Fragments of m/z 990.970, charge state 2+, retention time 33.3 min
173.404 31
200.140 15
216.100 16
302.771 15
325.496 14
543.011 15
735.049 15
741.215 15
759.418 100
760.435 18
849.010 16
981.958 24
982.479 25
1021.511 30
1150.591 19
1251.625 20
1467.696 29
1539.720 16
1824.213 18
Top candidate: QVSQADTTEFDPSGVMIR
Match confidence: uncertain, 60%
Close rivals: something unlisted, uncertain, 40%
Precursor neutral mass: 1979.925 Da
Marked peaks:
173.404 31 ?
200.140 15 a2
216.100 16 int(SQ)
302.771 15 ?
325.496 14 ?
543.011 15 ?
735.049 15 ?
741.215 15 ?
759.418 100 y7
760.435 18 ?
849.010 16 ?
981.958 24 parent-H2O++
982.479 25 ?
1021.511 30 y9
1150.591 19 ?
1251.625 20 y11
1467.696 29 y13
1539.720 16 ?
1824.213 18 ?

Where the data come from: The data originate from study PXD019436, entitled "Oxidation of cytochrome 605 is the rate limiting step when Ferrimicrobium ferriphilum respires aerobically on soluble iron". The specimen is from Ferrimicrobium acidiphilum DSM 19497. Sample conditions: strain: DSM 19497; material: cells. The sample was digested using trypsin. Instrument and fragmentation method: Orbitrap Fusion, HCD.